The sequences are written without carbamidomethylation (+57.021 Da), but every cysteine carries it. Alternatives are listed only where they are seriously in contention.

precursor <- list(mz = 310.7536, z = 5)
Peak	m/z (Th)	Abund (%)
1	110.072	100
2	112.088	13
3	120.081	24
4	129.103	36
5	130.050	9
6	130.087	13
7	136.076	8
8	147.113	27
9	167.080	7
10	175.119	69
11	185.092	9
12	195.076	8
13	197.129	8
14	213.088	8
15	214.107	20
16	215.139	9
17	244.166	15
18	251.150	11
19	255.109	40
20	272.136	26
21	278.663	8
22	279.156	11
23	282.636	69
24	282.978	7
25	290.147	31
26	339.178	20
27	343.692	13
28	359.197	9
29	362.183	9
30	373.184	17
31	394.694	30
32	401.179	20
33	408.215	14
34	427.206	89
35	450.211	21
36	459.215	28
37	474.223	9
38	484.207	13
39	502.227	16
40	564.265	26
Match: LDRETEELHHDR, 0.90
Mods: none
Molecular formula: C63H100N22O24
Monoisotopic mass: 1548.7281 Da
Mass error: +2.3 ppm
Explained intensity: 62%
Species: Homo sapiens
Observed mass: 1548.732 Da
Stretches of unproven order: L1-E7
Identified fragments:
  110.072 H immonium
  112.088 R-NH3 immonium
  175.119 y1
  214.107 y3++
  251.150 LH internal
  272.136 y2-H2O
  282.636 y4++
  290.147 y2
  339.178 y5++
  394.694 y6-H2O++
  401.179 DRE internal
  427.206 y3
  459.215 b11+++
  502.227 DRET internal
  564.265 y4

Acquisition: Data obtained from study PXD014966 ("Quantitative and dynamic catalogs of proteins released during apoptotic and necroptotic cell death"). Taxonomy: Homo sapiens. Recorded for this sample: time: 7 h; method: label-free. Proteolysis was carried out with trypsin. Fragmentation method: HCD.